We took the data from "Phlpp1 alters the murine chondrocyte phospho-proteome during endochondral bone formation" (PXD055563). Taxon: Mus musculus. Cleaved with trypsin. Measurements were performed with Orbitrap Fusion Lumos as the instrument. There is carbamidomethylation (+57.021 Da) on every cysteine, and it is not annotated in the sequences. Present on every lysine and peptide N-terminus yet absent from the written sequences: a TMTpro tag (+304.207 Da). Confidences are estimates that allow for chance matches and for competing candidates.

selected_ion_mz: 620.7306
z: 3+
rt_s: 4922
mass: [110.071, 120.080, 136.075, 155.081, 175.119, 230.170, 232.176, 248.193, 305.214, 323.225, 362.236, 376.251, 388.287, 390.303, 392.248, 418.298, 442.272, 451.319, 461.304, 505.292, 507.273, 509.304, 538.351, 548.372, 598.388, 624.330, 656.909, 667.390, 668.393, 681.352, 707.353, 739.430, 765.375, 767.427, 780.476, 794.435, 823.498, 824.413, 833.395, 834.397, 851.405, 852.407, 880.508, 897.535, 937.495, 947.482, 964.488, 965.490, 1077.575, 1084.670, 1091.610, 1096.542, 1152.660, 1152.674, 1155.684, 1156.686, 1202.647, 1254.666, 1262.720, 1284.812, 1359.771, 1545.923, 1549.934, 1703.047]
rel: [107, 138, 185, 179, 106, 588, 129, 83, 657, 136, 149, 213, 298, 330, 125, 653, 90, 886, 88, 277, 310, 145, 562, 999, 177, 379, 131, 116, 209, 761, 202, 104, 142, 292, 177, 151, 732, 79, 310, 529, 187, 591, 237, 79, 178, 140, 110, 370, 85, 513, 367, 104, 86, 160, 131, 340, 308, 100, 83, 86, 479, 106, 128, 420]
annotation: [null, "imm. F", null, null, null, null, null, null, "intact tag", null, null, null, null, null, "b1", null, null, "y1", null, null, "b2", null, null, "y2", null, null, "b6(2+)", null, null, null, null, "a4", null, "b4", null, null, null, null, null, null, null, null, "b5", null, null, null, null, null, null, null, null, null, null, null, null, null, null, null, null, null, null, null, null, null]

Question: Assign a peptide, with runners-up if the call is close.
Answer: SDLFLKPK (very high)
Probable co-eluting peptide: AESDGSLLLESK [z=3] - b2 505.292, y2 538.351, y3 667.390, b4 707.353, y4 780.476, b6 851.405, b7 964.488, b8 1077.575